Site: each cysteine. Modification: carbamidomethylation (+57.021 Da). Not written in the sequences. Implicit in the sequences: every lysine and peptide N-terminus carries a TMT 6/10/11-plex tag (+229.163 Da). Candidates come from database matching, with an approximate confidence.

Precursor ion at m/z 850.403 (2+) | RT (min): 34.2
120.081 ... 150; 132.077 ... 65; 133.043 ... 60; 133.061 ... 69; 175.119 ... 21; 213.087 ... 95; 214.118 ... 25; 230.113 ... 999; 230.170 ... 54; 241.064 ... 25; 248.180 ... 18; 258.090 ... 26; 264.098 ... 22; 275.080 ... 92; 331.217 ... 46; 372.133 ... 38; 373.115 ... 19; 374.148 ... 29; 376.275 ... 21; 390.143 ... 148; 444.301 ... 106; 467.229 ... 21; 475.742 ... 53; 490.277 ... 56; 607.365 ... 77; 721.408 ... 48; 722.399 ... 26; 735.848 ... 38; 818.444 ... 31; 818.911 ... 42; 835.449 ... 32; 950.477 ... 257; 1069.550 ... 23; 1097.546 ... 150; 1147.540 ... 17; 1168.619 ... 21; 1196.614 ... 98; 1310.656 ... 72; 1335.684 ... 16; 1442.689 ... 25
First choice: TIYNNDFVNCPN
Match probability: 99%
Next best: none in contention
Mods: only the fixed ones; Formula: C71[13C]4H111N18[15N]O24S; Intensity explained: 85%; Bonds covered: 11 of 11; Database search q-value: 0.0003; Taxon: Oceanidesulfovibrio marinus; Order not fixed by the main ion series: none
Peak labels:
230.11	y2
950.48	b6
120.08	imm(F)
1097.55	b7
390.14	y3
444.30	b2
1196.61	b8
213.09	y2-NH3
275.08	int. NC
607.37	b3
1310.66	b9
133.06	y1
133.04	imm(C(cam))
230.17	intact tag
721.41	b4
331.22	b1
372.13	y3-H2O
835.45	b5
374.15	int. VNC
258.09	int. CP
214.12	int. VN
1069.55	a7
1168.62	a8
373.12	y3-NH3

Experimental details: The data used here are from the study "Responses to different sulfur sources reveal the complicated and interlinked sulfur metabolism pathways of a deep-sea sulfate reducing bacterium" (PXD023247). The sample under study is from Oceanidesulfovibrio marinus. Sample details: run type: fraction series; strain: CS1; material: cells. Digested with trypsin. Peptides were fragmented with HCD and the spectra were recorded on Q Exactive Plus.